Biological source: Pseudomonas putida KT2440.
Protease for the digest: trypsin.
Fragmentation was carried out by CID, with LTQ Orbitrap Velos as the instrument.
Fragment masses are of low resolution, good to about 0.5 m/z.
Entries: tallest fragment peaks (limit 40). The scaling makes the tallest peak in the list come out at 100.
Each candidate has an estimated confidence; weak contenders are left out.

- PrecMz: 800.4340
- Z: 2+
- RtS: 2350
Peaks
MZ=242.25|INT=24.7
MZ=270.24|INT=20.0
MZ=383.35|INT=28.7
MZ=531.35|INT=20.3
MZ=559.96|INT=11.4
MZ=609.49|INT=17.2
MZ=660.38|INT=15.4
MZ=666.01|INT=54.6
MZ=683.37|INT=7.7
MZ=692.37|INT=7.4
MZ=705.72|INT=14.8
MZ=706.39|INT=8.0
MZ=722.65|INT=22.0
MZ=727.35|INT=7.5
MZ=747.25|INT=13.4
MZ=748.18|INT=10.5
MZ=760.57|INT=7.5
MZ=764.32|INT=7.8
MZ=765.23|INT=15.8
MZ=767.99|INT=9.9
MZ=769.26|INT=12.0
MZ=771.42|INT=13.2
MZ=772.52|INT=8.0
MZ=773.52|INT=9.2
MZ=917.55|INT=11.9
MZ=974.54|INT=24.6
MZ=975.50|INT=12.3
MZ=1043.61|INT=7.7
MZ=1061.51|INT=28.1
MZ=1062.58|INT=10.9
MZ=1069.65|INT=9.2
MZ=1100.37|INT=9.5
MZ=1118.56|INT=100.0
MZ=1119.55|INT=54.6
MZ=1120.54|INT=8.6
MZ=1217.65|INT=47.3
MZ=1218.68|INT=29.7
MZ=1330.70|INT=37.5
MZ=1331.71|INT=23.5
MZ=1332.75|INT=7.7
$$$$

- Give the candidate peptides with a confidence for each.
  (+57.02)-VLLVGSGKEEALGDR
Certainty: 0.85
Competing matches: anything else 0.15

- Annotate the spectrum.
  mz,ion
242.25,a_2
270.24,b_2
383.35,b_3
531.35,y_5
559.96,y_11^2
609.49,y_12^2
660.38,y_6
666.01,y_13^2
683.37,b_7
722.65,y_14^2
771.42,y_7-H2O
772.52,y_7-H2O+i
917.55,y_8
974.54,y_9
975.50,y_9+i
1043.61,y_10-H2O
1061.51,y_10
1062.58,y_10+i
1069.65,b_10
1118.56,y_11
1119.55,y_11+i
1217.65,y_12
1218.68,y_12+i
1330.70,y_13
1331.71,y_13+i

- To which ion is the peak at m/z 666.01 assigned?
  m/z 666.01 = y_13^2; the last 13 residues (LVGSGKEEALGDR), charge 2+.

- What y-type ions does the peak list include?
  y5, y6, y8, y9, y10, y11, y12, y13 and y14.

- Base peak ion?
  The ion y_11 accounts for m/z 1118.56: the last 11 residues (GSGKEEALGDR), charge 1+.

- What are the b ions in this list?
  b2, b3, b7 and b10.